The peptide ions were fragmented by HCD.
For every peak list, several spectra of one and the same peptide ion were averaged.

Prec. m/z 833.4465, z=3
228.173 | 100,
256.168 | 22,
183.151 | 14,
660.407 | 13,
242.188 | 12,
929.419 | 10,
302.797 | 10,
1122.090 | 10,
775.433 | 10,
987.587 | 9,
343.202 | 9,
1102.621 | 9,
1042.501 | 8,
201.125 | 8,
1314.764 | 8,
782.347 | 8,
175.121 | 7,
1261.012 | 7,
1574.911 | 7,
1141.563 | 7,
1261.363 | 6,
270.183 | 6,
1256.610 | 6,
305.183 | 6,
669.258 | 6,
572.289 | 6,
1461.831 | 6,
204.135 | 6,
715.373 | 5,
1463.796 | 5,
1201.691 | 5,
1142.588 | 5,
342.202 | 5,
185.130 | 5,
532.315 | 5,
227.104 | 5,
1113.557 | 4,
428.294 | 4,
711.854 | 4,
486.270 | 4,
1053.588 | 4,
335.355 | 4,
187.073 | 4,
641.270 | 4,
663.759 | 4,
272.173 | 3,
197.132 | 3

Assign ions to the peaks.
204.135: y(2), 305.183: y(3), 532.315: y(5), 660.407: y(6), 775.433: y(7), 987.587: y(9), 1102.621: y(10), 1201.691: y(11), 1314.764: y(12), 1461.831: y(13), 1574.911: y(14), 1122.090: y(21)++, 256.168: b(2), 343.202: b(3), 201.125: y(4)-NH3++, 1113.557: y(21)-NH3++, 228.173: a(2)

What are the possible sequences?
  (+57.02)-VVSGGTDNHLFLVDLVDKNLTGK (prob. 99%)

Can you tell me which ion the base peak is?
m/z 228.173: a(2), the first 2 residues (VV), charge 1+, minus CO.

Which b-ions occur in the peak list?
b2 and b3.

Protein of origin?
Serine hydroxymethyltransferase (glyA, P0A825), residues 309 to 331.